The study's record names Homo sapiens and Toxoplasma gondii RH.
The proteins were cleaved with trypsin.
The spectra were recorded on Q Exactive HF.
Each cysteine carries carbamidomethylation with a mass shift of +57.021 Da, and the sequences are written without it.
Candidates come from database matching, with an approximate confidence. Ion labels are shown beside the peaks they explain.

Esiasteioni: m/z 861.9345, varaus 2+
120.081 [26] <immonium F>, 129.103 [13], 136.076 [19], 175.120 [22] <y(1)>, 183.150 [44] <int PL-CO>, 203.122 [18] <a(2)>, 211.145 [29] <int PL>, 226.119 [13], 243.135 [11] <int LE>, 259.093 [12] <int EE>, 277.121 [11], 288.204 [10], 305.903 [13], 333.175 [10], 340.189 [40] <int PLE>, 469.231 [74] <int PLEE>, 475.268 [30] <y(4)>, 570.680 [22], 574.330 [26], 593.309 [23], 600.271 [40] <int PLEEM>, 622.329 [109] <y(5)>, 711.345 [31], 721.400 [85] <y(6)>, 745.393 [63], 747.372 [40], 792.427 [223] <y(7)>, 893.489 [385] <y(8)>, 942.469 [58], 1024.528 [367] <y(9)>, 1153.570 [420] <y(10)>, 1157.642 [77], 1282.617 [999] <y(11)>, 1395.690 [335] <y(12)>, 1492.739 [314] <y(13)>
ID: MVPLEEMTAVFNSVR, very strong
Modified residues: none
Monoisotopic mass: 1721.8481 Da
Share of listed intensity explained: 89%
Stretches of unproven order: M1-V2, N12-V14